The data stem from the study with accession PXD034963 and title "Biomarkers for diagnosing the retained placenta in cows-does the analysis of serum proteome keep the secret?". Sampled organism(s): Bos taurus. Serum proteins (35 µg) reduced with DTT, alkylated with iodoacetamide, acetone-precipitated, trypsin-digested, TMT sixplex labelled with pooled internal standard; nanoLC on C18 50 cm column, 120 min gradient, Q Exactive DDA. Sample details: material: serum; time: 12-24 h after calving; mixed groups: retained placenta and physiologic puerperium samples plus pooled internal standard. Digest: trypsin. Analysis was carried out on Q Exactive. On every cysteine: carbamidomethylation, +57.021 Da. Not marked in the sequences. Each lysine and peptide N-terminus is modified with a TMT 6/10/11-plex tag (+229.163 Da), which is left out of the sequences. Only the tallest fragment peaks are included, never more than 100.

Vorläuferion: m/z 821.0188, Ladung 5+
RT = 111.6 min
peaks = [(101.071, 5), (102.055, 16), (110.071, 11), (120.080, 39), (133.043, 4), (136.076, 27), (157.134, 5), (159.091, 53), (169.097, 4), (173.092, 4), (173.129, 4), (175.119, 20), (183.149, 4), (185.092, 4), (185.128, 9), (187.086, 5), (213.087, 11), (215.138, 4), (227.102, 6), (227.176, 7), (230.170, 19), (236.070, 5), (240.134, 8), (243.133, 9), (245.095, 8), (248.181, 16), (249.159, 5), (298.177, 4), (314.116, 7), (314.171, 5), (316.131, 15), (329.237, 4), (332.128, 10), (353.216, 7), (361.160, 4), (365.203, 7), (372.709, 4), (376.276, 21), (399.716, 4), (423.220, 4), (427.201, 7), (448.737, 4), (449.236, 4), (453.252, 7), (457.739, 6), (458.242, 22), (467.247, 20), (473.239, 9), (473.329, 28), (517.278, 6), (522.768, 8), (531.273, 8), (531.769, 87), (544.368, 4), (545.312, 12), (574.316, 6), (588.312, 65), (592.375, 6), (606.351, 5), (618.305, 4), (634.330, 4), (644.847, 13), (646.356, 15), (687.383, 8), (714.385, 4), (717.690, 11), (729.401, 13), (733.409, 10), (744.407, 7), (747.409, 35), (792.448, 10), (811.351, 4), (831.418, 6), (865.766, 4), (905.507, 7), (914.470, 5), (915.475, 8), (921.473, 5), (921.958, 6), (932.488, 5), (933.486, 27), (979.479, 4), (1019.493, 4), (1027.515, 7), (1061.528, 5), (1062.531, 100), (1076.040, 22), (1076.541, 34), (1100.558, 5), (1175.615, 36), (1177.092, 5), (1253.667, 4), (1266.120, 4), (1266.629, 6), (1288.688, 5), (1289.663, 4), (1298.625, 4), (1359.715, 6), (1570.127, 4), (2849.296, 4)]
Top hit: GTEAVGSTFLEAIPM(+15.99)SLPPDVEFN(+0.98)RPFLCILYDR
P(correct): 0.35
Alternatives: GTEAVGSTFLEAIPM(+15.99)SLPPDVEFNRPFLCILYDR picked at isotope +1, 0.20; GTEAVGSTFLEAIP(+15.99)MSLPPDVEFN(+0.98)RPFLCILYDR, 0.05; none of these, 0.40
Observed mass: 4100.058 Da
What each peak is for the leading candidate: y1 at 175.12, y14^2 at 921.96, y15^2 at 979.48, y17^2 at 1076.54, y21^2 at 1298.63, b3 at 517.28, b4 at 588.31, b5 at 687.38, b6 at 744.41, b8 at 932.49, y16-NH3^2 at 1019.49, y21-CH4SO^2 at 1266.63, b8-H2O at 914.47, b9-H2O at 1061.53, int SLP at 298.18, int PM(+15.99)S-H2O at 314.12, int LEA at 314.17, int PM(+15.99)S at 332.13, int LPPD at 423.22, int STFL at 449.24, imm(E) at 102.06, imm(F) at 120.08, imm(C(cam)) at 133.04, imm(Y) at 136.08, tag ion at 230.17